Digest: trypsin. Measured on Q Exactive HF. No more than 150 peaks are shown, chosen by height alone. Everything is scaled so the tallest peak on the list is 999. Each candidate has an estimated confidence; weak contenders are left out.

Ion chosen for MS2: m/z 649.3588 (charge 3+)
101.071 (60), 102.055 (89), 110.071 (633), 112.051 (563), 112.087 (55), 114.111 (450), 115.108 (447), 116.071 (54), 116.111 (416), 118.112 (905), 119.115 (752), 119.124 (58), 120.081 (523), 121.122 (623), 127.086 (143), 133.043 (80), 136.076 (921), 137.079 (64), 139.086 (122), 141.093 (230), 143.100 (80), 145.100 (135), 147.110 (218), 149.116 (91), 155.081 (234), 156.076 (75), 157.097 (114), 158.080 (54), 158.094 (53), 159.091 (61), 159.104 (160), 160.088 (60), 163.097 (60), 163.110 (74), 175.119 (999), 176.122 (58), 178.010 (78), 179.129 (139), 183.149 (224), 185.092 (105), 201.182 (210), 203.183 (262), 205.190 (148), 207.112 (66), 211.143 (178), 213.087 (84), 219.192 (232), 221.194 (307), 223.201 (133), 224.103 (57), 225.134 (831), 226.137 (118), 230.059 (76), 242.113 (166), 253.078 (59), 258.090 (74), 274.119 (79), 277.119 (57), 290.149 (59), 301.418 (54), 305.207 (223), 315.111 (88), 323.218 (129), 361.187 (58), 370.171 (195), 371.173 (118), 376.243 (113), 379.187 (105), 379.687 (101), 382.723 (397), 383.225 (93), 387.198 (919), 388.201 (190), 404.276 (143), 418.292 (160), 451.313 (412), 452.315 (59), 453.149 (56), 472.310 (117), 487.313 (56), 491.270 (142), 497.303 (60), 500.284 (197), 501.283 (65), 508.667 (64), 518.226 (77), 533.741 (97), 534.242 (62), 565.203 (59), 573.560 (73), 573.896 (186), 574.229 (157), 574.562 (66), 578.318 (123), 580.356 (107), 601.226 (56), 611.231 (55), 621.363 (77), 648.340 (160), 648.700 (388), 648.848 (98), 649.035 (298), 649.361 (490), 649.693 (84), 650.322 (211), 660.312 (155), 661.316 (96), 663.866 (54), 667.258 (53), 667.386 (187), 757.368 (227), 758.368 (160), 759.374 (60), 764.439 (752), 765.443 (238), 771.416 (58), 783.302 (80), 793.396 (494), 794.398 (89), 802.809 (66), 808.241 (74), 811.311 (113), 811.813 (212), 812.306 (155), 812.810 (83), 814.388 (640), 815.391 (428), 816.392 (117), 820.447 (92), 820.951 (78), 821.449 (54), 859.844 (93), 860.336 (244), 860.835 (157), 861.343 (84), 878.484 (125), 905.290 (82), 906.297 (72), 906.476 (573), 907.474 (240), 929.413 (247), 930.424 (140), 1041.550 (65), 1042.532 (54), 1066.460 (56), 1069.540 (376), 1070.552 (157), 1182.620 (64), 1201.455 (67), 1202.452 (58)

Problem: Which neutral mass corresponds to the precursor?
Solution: From (m/z − 1.00728) × 3 we get 1945.055 Da.

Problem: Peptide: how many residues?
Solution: The peptide is 13 residues long.

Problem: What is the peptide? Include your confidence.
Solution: [iTRAQ8plex]-ADSTGGLYIPSEK[iTRAQ8plex] (99%)

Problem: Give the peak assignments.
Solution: 136.076: Y immonium | 118.112: reporter ion | 119.115: reporter ion | 764.439: y4 | 121.122: reporter ion | 906.476: b7 | 793.396: b6 | 114.111: reporter ion | 115.108: reporter ion | 116.111: reporter ion | 451.313: y1 | 382.723: y4++ | 1069.540: b8 | 907.474: b7 13C | 765.443: y4 13C | 667.386: y3 | 1070.552: b8 13C | 491.270: b2 | 878.484: a7 | 376.243: b1 | 580.356: y2 | 383.225: y4++ 13C | 102.055: E immonium | 794.398: b6 13C | 1041.550: a8 | 1182.620: b9 | 137.079: Y immonium 13C | 452.315: y1 13C

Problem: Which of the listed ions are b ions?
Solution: b1, b2, b6, b7, b8 and b9.

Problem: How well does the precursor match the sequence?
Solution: The computed m/z is 649.3612; the error is therefore -3.7 ppm.

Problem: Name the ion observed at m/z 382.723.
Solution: m/z: 382.723 | Ion: y4++ | Description: the last 4 residues (PSEK), charge 2+

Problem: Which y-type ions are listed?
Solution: y1, y2, y3 and y4.